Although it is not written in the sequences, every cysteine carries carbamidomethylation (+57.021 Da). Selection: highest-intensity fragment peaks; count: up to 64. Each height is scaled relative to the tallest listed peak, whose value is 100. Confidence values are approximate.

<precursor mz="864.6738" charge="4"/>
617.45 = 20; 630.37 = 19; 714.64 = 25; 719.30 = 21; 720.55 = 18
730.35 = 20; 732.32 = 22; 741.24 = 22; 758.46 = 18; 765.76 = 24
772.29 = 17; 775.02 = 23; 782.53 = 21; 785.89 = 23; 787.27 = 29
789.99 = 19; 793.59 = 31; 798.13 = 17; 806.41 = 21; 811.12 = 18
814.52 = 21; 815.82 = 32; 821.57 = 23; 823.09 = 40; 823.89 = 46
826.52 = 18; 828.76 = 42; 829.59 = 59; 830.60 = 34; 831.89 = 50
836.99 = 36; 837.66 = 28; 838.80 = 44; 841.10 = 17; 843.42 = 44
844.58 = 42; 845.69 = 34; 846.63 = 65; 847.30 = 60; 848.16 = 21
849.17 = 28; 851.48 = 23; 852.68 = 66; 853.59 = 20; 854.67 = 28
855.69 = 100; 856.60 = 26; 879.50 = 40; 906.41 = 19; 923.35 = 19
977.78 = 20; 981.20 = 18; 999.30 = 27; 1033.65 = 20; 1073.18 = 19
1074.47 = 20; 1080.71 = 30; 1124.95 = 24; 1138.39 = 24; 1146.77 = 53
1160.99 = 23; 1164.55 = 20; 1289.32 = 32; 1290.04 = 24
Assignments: 793.59 = y(7)+ | 837.66 = y(14)++ | 1146.77 = y(19)++ | 1289.32 = y(22)++ | 719.30 = b(6)+ | 879.50 = b(7)+ | 1164.55 = b(10)+ | 999.30 = b(17)++ | 1080.71 = b(18)++
Leading candidate: HIQNLLCPSTPLFFNTLYDPYQEGADFVR - probable
Chemical formula: C159H231N39O46S | Calculated monoisotopic mass: 3454.6656 Da | Precursor mass error: +0.1 ppm | Explained intensity: 15% | Backbone bonds with an ion: 7 of 28 | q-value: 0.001 | Observed mass: 3454.666 Da | Residues the ladder does not order: H1-L6, P8-T10, P11-N15, T16-L17, D19-Q22, E23-R29

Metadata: Only two runs are present: one labelled as a control and one labelled 'PDSSalt', probably a salt treatment or a different sample type. Peptides were generated by digestion with trypsin. Note that fragmentation was by CID. Fragment m/z values are accurate only to about 0.5.